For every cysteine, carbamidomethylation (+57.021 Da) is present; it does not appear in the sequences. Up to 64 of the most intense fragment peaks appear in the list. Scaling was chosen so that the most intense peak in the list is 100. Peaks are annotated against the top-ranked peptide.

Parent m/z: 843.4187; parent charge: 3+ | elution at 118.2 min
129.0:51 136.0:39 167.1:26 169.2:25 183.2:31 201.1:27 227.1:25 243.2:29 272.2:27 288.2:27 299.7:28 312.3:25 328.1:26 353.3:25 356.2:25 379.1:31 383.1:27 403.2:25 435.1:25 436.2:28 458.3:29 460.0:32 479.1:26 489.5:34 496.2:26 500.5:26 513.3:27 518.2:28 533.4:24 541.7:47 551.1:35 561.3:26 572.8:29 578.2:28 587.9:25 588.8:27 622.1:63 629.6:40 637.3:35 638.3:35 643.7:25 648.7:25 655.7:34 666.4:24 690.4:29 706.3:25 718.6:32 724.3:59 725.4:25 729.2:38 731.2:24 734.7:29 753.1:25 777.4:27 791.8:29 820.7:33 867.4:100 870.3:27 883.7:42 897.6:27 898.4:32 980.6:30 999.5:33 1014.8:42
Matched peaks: 167.1 -> y2^2, 629.6 -> y10^2, 129.0 -> y1-H2O, 897.6 -> b16-H2O^2, 777.4 -> a7, 561.3 -> y4 or b5
Matches:
#1 EFIGNDEGEVT[Phospho]AIRTVRVEWK (0.30)
#2 EFIGNDEGEVTAIRT[Phospho]VRVEWK (0.20)
These differ only in where the modification sits.

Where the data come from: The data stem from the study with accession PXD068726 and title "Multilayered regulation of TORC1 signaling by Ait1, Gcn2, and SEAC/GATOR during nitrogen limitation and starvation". The sample originates from Saccharomyces cerevisiae. Proteolysis was carried out with trypsin. Instrument = Orbitrap Fusion Lumos. Fragments were measured at unit resolution, so match them within 0.5 m/z.